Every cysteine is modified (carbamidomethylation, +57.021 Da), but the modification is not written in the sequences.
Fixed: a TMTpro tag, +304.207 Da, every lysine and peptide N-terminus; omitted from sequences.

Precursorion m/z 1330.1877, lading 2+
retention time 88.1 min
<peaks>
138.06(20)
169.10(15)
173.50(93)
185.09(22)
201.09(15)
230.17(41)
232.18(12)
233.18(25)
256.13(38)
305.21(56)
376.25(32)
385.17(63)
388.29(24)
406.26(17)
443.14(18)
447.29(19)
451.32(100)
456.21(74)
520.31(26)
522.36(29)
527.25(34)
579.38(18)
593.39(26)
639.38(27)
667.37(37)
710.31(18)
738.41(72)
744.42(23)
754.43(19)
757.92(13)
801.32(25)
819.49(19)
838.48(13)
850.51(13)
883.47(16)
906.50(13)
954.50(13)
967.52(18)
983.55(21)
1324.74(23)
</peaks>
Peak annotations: 451.32 = y(1)+, 738.41 = b(4)+, 305.21 = whole tag, 667.37 = b(3)+, 639.38 = a(3)+, 520.31 = b(2)+, 579.38 = y(2)+, 967.52 = y(5)+, 406.26 = b(1)+, 906.50 = b(6)+, 838.48 = y(4)+
Call: TNFAPALEETQWEVCQK
Certainty: 99%
Calculated monoisotopic mass: 2658.3609 Da
Precursor error: -0.0 ppm
Cleavages seen: 9 of 16
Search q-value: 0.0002
Protein: Leucine zipper putative tumor suppressor 1 (Lzts1, Q8CFC9)
Protein positions: 369-385
Observed mass: 2658.361 Da

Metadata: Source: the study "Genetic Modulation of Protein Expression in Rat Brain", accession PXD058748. Species: Rattus norvegicus. Conditions of this sample: material: whole brain. Digested with trypsin. Instrument = Orbitrap Fusion; fragmentation = HCD.